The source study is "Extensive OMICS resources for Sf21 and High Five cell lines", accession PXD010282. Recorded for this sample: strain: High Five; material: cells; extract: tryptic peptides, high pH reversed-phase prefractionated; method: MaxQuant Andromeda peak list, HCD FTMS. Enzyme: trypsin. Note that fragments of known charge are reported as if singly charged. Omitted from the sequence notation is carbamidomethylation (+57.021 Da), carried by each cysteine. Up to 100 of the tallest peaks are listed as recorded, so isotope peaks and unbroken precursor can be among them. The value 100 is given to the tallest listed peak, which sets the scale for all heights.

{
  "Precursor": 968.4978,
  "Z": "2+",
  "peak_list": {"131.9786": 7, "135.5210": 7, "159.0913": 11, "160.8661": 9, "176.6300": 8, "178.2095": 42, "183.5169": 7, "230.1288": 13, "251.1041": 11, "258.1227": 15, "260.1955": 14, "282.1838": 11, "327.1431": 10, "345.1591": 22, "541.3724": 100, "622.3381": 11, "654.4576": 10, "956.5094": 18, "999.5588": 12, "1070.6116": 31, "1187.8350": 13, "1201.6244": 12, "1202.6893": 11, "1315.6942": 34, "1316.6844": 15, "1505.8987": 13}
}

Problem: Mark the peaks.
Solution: 260.20 is y2; 541.37 is y5; 654.46 is y6; 999.56 is y9; 1070.61 is y10; 1315.69 is y12; 258.12 is b2; 345.16 is b3; 327.14 is b3-H2O; 230.13 is a2; 251.10 is internal-SY; 282.18 is internal-PLA; 159.09 is imm W

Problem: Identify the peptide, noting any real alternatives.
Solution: WASYLNMAESELPLALK
Est. probability: 99%

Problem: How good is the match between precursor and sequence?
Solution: The m/z should be 968.4979 in theory, so the error is -0.1 ppm.